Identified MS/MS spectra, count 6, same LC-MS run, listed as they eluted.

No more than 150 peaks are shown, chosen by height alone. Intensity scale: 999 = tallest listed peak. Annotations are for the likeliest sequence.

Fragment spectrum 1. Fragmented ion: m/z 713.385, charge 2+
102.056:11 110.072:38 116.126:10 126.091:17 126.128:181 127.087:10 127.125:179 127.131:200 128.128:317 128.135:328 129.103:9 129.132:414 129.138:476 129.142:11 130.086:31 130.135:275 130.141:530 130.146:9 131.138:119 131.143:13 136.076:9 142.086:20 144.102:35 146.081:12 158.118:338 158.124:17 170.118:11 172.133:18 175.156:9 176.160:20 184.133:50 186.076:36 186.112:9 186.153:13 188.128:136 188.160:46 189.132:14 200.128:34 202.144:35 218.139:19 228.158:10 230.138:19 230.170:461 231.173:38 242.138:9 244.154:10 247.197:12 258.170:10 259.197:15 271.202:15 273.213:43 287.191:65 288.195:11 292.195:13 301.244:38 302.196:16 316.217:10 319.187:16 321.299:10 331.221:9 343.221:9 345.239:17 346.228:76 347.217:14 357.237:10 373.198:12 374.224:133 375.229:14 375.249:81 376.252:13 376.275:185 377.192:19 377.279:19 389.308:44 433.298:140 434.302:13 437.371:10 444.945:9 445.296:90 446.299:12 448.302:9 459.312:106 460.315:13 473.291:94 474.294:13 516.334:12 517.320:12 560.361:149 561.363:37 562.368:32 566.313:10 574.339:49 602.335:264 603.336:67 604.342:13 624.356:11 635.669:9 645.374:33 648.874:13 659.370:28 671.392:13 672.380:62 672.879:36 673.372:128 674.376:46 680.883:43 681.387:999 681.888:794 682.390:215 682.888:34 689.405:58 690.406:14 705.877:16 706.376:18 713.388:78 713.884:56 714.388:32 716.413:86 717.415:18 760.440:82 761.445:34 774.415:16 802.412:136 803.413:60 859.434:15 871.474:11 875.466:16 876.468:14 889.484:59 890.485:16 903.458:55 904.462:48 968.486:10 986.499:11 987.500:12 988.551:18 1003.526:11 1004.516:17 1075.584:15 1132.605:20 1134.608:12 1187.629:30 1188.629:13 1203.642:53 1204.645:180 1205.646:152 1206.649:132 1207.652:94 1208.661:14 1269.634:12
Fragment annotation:
y1: 376.275
y3: 624.356
b1: 287.191
b2: 374.224
b3: 473.291
b4: 602.335
b5: 673.372
b6: 802.412
b7: 903.458
y2-CH4SO: 459.312
y3-CH4SO: 560.361
y4-CH4SO: 689.405
y5-CH4SO: 760.440
y6-CH4SO: 889.484
y7-CH4SO: 988.551
y8-CH4SO: 1075.584
b8-CH4SO: 986.499
a1: 259.197
a2: 346.228
a3: 445.296
a4: 574.339
a5: 645.374
a6: 774.415
a7: 875.466
precursor-CH4SO^2: 681.387
precursor^2: 713.388
immonium E: 102.056
cleaved tag: 230.170
reporter: 126.128
reporter: 127.125
reporter: 127.131
reporter: 128.128
reporter: 128.135
reporter: 129.132
reporter: 129.138
reporter: 129.142
reporter: 130.135
reporter: 130.141
reporter: 130.146
reporter: 131.138
reporter: 131.143
cleaved tag 13C: 231.173
b1 13C: 288.195
b2 13C: 375.229
y1 13C: 377.279
a3 13C: 446.299
y2-CH4SO 13C: 460.315
b3 13C: 474.294
y3-CH4SO 13C: 561.363
b4 13C: 603.336
b4 13C2: 604.342
b5 13C: 674.376
precursor-CH4SO^2 13C: 681.888
precursor-CH4SO^2 13C2: 682.390
precursor-CH4SO^2 13C3: 682.888
y4-CH4SO 13C: 690.406
precursor^2 13C: 713.884
precursor^2 13C2: 714.388
y5-CH4SO 13C: 761.445
b6 13C: 803.413
a7 13C: 876.468
y6-CH4SO 13C: 890.485
b7 13C: 904.462
b8-CH4SO 13C: 987.500
Candidate sequences: {"[TMT6plex]-GSVEAETM[Oxidation]K[TMT6plex]": "99%"}

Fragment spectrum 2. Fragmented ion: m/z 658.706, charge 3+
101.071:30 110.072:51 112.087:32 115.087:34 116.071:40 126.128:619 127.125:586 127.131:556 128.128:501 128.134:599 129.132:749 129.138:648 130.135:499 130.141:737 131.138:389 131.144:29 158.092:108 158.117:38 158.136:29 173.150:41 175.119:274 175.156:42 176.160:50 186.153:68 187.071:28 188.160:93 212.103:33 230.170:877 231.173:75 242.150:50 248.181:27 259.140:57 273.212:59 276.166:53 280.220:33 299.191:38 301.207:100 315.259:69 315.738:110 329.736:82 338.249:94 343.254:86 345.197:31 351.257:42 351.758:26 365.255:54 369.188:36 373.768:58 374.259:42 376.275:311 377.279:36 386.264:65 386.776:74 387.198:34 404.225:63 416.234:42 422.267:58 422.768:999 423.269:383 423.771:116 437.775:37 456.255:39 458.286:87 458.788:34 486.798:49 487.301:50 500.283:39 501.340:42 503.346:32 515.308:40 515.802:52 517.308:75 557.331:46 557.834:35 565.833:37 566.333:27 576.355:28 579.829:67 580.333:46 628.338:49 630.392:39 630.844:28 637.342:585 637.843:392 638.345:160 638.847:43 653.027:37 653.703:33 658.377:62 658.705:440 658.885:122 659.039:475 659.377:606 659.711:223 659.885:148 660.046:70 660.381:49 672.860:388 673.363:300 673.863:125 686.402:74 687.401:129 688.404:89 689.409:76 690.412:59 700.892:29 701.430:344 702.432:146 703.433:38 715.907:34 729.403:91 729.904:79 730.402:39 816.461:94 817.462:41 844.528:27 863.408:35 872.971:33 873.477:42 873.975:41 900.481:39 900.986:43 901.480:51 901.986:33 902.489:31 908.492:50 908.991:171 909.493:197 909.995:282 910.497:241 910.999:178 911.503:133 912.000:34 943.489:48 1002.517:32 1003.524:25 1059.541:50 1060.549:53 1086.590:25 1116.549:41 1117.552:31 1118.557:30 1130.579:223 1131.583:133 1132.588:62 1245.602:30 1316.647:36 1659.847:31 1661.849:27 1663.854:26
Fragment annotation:
y1: 175.119
y2: 276.166
y3: 404.225
y4: 517.308
y5: 630.392
y6: 701.430
y7: 816.461
y9: 1002.517
y10: 1059.541
y11: 1130.579
y12: 1245.602
y13: 1316.647
b1: 301.207
b2^2: 329.736
b3^2: 365.255
b4: 844.528
b4^2: 422.768
b5^2: 458.286
b6^2: 486.798
b7^2: 515.308
b8^2: 579.829
b9^2: 637.342
b10^2: 672.860
b11^2: 729.403
y1-NH3: 158.092
y2-NH3: 259.140
y3-NH3: 387.198
y4-NH3: 500.283
b9-H2O^2: 628.338
a1: 273.212
precursor-NH3^3: 653.027
precursor^3: 658.705
internal-AD: 187.071
internal-LQ: 242.150
immonium Q: 101.071
immonium R-NH3: 112.087
cleaved tag: 230.170
reporter: 126.128
reporter: 127.125
reporter: 127.131
reporter: 128.128
reporter: 128.134
reporter: 129.132
reporter: 129.138
reporter: 130.135
reporter: 130.141
reporter: 131.138
reporter: 131.144
cleaved tag 13C: 231.173
b4^2 13C: 423.269
b4^2 13C2: 423.771
b5^2 13C: 458.788
b6^2 13C: 487.301
b8^2 13C: 580.333
b9^2 13C: 637.843
b9^2 13C2: 638.345
b9^2 13C3: 638.847
precursor^3 13C: 659.039
precursor^3 13C2: 659.377
precursor^3 13C3: 659.711
b10^2 13C: 673.363
b10^2 13C2: 673.863
y6 13C: 702.432
y6 13C2: 703.433
b11^2 13C: 729.904
b11^2 13C2: 730.402
y7 13C: 817.462
y9 13C: 1003.524
y10 13C: 1060.549
y11 13C: 1131.583
y11 13C2: 1132.588
Candidate sequences: {"[TMT6plex]-AK[TMT6plex]ADAGGEDAILQTR": "99%"}

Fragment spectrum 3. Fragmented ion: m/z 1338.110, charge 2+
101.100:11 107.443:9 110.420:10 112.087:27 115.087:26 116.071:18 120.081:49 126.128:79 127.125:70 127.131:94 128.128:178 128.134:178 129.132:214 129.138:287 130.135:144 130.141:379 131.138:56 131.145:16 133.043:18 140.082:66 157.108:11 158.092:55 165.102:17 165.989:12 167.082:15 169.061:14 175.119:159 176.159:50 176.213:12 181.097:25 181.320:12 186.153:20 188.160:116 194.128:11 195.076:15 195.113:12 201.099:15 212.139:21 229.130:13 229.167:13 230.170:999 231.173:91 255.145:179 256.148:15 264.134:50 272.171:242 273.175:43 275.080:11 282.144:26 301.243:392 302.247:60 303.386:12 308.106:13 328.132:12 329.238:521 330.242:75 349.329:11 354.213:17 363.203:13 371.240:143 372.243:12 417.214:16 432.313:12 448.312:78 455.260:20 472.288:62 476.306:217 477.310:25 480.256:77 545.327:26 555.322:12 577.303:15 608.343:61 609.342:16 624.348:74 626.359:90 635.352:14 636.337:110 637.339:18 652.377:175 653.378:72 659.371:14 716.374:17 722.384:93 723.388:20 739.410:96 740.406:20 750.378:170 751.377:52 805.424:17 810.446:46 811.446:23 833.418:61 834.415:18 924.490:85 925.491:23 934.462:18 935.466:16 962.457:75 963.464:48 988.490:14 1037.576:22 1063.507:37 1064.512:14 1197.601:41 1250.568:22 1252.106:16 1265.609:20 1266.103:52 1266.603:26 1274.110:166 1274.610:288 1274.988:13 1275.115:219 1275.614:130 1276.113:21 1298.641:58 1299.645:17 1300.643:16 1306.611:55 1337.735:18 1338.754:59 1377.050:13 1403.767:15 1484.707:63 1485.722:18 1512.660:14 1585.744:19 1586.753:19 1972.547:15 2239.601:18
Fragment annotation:
y1: 175.119
y2: 272.171
y3: 371.240
y4: 472.288
y6: 716.374
y9: 988.490
b1: 329.238
b2: 476.306
b3: 636.337
b4: 750.378
y1-H2O: 157.108
y1-NH3: 158.092
y2-NH3: 255.145
y3-NH3: 354.213
y4-NH3: 455.260
y5-CH4SO: 555.322
y6-CH4SO: 652.377
y7-CH4SO: 739.410
y8-CH4SO: 810.446
y9-CH4SO: 924.490
y10-CH4SO: 1037.576
y11-CH4SO: 1197.601
y14-CH4SO: 1484.707
b5-CH4SO: 833.418
b6-CH4SO: 962.457
b7-CH4SO: 1063.507
a1: 301.243
a2: 448.312
a3: 608.343
a4: 722.384
internal-C[Carbamidomethyl]N: 275.080
internal-FC[Carbamidomethyl]: 308.106
immonium R-NH3: 112.087
immonium F: 120.081
immonium C(cam): 133.043
cleaved tag: 230.170
reporter: 126.128
reporter: 127.125
reporter: 127.131
reporter: 128.128
reporter: 128.134
reporter: 129.132
reporter: 129.138
reporter: 130.135
reporter: 130.141
reporter: 131.138
reporter: 131.145
cleaved tag 13C: 231.173
y2-NH3 13C: 256.148
y2 13C: 273.175
a1 13C: 302.247
b1 13C: 330.242
y3 13C: 372.243
b2 13C: 477.310
a3 13C: 609.342
b3 13C: 637.339
y6-CH4SO 13C: 653.378
a4 13C: 723.388
b4 13C: 751.377
y8-CH4SO 13C: 811.446
b5-CH4SO 13C: 834.415
y9-CH4SO 13C: 925.491
b6-CH4SO 13C: 963.464
b7-CH4SO 13C: 1064.512
y14-CH4SO 13C: 1485.722
Candidate sequences: {"[TMT6plex]-VFC[Carbamidomethyl]NM[Oxidation]ETGETC[Carbamidomethyl]INASPM[Oxidation]TVPR": "99%"}

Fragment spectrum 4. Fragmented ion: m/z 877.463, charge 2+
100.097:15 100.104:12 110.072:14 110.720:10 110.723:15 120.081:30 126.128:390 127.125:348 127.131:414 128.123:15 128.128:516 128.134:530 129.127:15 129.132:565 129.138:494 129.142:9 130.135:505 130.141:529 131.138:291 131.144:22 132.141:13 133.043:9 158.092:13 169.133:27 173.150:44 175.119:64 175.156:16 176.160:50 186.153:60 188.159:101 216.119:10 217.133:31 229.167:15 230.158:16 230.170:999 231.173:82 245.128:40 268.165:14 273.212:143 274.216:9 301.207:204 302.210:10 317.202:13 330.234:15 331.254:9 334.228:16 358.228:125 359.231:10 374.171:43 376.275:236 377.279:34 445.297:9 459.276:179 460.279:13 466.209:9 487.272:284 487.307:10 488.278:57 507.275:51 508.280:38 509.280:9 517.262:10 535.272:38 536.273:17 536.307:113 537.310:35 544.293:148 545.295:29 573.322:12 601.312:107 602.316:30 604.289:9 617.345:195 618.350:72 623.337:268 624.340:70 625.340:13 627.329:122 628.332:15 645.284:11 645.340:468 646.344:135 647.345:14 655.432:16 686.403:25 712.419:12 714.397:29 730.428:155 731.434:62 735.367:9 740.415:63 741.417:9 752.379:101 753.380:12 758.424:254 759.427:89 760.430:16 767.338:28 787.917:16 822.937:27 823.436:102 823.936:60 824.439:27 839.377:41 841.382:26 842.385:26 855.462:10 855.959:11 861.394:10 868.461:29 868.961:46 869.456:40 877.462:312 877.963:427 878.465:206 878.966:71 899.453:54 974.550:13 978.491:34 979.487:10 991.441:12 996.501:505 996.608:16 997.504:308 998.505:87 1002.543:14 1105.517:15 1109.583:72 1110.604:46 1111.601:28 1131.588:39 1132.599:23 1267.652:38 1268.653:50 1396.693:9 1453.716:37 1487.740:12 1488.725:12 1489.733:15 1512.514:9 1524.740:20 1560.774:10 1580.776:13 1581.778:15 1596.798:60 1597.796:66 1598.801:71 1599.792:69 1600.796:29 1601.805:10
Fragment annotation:
y1: 376.275
y2: 536.307
y3: 623.337
y4: 752.379
y5: 899.453
y6: 996.501
y7: 1109.583
y9: 1267.652
y10: 1396.693
y11: 1453.716
b1: 301.207
b2: 358.228
b3: 487.272
b4: 544.293
b5: 645.340
b6: 758.424
b8: 1002.543
b9: 1131.588
y6-H2O: 978.491
b5-H2O: 627.329
b6-H2O: 740.415
a1: 273.212
a2: 330.234
a3: 459.276
a5: 617.345
a6: 730.428
a8: 974.550
precursor-H2O^2: 868.461
precursor^2: 877.462
internal-PF-CO: 217.133
internal-PF: 245.128
internal-PFE: 374.171
immonium F: 120.081
immonium C(cam): 133.043
cleaved tag: 230.170
reporter: 126.128
reporter: 127.125
reporter: 127.131
reporter: 128.123
reporter: 128.128
reporter: 128.134
reporter: 129.127
reporter: 129.132
reporter: 129.138
reporter: 129.142
reporter: 130.135
reporter: 130.141
reporter: 131.138
reporter: 131.144
reporter 13C: 132.141
cleaved tag 13C: 231.173
a1 13C: 274.216
b1 13C: 302.210
b2 13C: 359.231
y1 13C: 377.279
a3 13C: 460.279
b3 13C: 488.278
y2 13C: 537.310
b4 13C: 545.295
a5 13C: 618.350
y3 13C: 624.340
y3 13C2: 625.340
b5-H2O 13C: 628.332
b5 13C: 646.344
b5 13C2: 647.345
a6 13C: 731.434
b6-H2O 13C: 741.417
y4 13C: 753.380
b6 13C: 759.427
b6 13C2: 760.430
precursor-H2O^2 13C: 868.961
precursor-H2O^2 13C2: 869.456
precursor^2 13C: 877.963
precursor^2 13C2: 878.465
precursor^2 13C3: 878.966
y6-H2O 13C: 979.487
y6 13C: 997.504
y6 13C2: 998.505
b9 13C: 1132.599
y9 13C: 1268.653
Candidate sequences: {"[TMT6plex]-AGEGTLPFESC[Carbamidomethyl]K[TMT6plex]": "99%"}

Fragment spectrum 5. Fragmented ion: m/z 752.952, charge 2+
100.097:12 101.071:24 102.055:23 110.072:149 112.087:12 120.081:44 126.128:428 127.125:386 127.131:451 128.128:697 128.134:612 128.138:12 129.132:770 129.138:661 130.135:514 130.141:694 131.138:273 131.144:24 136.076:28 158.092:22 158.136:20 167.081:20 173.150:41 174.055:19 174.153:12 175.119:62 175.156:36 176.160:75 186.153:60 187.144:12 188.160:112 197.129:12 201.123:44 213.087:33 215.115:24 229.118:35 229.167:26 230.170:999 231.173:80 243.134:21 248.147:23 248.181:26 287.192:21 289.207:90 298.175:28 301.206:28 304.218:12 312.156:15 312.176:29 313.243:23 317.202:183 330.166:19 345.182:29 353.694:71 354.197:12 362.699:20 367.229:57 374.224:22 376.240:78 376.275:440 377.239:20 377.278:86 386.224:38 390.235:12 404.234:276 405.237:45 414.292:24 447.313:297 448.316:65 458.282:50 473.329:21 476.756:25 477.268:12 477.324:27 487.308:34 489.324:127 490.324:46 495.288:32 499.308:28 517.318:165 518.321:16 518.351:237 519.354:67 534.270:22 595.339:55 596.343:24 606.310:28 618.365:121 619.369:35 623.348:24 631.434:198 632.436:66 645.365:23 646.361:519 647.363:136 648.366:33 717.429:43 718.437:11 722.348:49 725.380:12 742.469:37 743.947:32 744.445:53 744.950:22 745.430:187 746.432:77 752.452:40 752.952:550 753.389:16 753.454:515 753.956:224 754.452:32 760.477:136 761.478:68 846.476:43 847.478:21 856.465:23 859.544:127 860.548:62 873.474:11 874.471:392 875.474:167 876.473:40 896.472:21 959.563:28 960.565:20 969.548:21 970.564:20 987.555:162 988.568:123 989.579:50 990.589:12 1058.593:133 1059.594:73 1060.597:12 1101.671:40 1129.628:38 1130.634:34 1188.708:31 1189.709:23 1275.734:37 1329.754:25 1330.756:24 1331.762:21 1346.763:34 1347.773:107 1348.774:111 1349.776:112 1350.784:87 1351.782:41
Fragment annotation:
y1: 376.275
y2: 447.313
y3: 518.351
y4: 631.434
y5: 760.477
y6: 859.544
y8: 1101.671
y9: 1188.708
b1: 317.202
b2: 404.234
b3: 517.318
b4: 646.361
b5: 745.430
b6: 874.471
b7: 987.555
b8: 1058.593
b9: 1129.628
y5-H2O: 742.469
b2-H2O: 386.224
b3-H2O: 499.308
b6-H2O: 856.465
b7-H2O: 969.548
a1: 289.207
a2: 376.240
a3: 489.324
a4: 618.365
a5: 717.429
a6: 846.476
a7: 959.563
precursor-H2O^2: 743.947
precursor-NH3^2: 744.445
precursor^2: 752.952
internal-SL: 201.123
internal-EV: 229.118
internal-LE: 243.134
internal-SLE-H2O: 312.156
internal-SLE: 330.166
immonium E: 102.055
cleaved tag: 230.170
reporter: 126.128
reporter: 127.125
reporter: 127.131
reporter: 128.128
reporter: 128.134
reporter: 128.138
reporter: 129.132
reporter: 129.138
reporter: 130.135
reporter: 130.141
reporter: 131.138
reporter: 131.144
cleaved tag 13C: 231.173
y1 13C: 377.278
b2 13C: 405.237
y2 13C: 448.316
a3 13C: 490.324
b3 13C: 518.321
y3 13C: 519.354
a4 13C: 619.369
y4 13C: 632.436
b4 13C: 647.363
b4 13C2: 648.366
a5 13C: 718.437
precursor-NH3^2 13C: 744.950
b5 13C: 746.432
precursor^2 13C: 753.454
precursor^2 13C2: 753.956
precursor^2 13C3: 754.452
y5 13C: 761.478
a6 13C: 847.478
y6 13C: 860.548
b6 13C: 875.474
b6 13C2: 876.473
a7 13C: 960.565
b8 13C: 1059.594
b8 13C2: 1060.597
b9 13C: 1130.634
y9 13C: 1189.709
Candidate sequences: {"[TMT6plex]-SSLEVELAAK[TMT6plex]": "99%"}

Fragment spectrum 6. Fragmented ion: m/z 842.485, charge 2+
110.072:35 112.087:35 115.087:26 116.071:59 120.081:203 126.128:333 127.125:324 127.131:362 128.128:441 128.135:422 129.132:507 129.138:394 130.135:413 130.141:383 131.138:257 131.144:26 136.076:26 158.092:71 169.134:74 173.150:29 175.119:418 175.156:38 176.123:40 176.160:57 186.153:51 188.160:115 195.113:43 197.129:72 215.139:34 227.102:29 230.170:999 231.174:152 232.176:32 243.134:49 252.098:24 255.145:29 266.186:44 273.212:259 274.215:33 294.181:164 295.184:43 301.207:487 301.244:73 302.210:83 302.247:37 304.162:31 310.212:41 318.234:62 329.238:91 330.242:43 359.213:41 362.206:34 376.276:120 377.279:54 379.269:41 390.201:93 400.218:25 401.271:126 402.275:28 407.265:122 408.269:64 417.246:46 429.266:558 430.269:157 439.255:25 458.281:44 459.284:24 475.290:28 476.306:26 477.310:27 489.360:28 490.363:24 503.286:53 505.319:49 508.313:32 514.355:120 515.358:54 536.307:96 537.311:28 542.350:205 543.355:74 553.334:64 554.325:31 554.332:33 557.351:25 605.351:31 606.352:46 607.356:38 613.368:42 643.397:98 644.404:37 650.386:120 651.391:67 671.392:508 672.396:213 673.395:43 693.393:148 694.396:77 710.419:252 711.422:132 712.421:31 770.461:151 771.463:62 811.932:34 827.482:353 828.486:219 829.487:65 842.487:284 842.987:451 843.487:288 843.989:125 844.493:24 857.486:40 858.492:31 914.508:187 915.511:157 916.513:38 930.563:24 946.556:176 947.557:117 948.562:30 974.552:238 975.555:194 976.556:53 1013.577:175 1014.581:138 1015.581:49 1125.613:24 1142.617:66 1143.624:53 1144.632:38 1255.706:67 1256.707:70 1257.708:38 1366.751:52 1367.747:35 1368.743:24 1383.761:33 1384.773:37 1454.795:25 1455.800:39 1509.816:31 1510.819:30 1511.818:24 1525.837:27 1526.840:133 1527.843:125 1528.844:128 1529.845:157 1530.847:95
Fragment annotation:
y1: 175.119
y2: 304.162
y3: 417.246
y5: 613.368
y6: 710.419
y7: 857.486
y8: 914.508
y9: 1013.577
y10: 1142.617
y11: 1255.706
y12: 1383.761
b1: 301.207
b2: 429.266
b3: 542.350
b4: 671.392
b5: 770.461
b6: 827.482
b7: 974.552
y1-NH3: 158.092
y3-NH3: 400.218
y6-NH3: 693.393
a1: 273.212
a2: 401.271
a3: 514.355
a4: 643.397
a7: 946.556
precursor^2: 842.487
internal-PV-CO: 169.134
internal-PP: 195.113
internal-PV: 197.129
internal-LE-CO: 215.139
internal-LE: 243.134
internal-PPV: 294.181
internal-PVL: 310.212
internal-PPVL: 407.265
internal-PVLE: 439.255
internal-PPVLE: 536.307
immonium R-NH3: 112.087
immonium F: 120.081
cleaved tag: 230.170
reporter: 126.128
reporter: 127.125
reporter: 127.131
reporter: 128.128
reporter: 128.135
reporter: 129.132
reporter: 129.138
reporter: 130.135
reporter: 130.141
reporter: 131.138
reporter: 131.144
y1 13C: 176.123
cleaved tag 13C: 231.174
cleaved tag 13C2: 232.176
a1 13C: 274.215
internal-PPV 13C: 295.184
b1 13C: 302.210
a2 13C: 402.275
internal-PPVL 13C: 408.269
b2 13C: 430.269
a3 13C: 515.358
internal-PPVLE 13C: 537.311
b3 13C: 543.355
a4 13C: 644.404
b4 13C: 672.396
b4 13C2: 673.395
y6-NH3 13C: 694.396
y6 13C: 711.422
y6 13C2: 712.421
b5 13C: 771.463
b6 13C: 828.486
b6 13C2: 829.487
precursor^2 13C: 842.987
precursor^2 13C2: 843.487
precursor^2 13C3: 843.989
y7 13C: 858.492
y8 13C: 915.511
y8 13C2: 916.513
a7 13C: 947.557
a7 13C2: 948.562
b7 13C: 975.555
b7 13C2: 976.556
y9 13C: 1014.581
y9 13C2: 1015.581
y10 13C: 1143.624
y10 13C2: 1144.632
y11 13C: 1256.707
y11 13C2: 1257.708
y12 13C: 1384.773
Candidate sequences: {"[TMT6plex]-AQLEVGFPPVLER": "99%"}

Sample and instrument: The biological source of the sample is Mus musculus. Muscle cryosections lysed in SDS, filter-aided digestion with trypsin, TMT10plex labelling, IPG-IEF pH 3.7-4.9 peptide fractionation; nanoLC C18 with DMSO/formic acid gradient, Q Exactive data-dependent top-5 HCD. The sample: strain: C57BL/6 background; material: tibialis anterior muscle; health: mixed: healthy and Duchenne muscular dystrophy models; multiplexed genotypes: wild type, mdx, mdx52 (3 mice each); fraction: IEF fraction 52. Proteolysis was carried out with trypsin. Fragmentation was carried out by HCD, with Q Exactive as the instrument.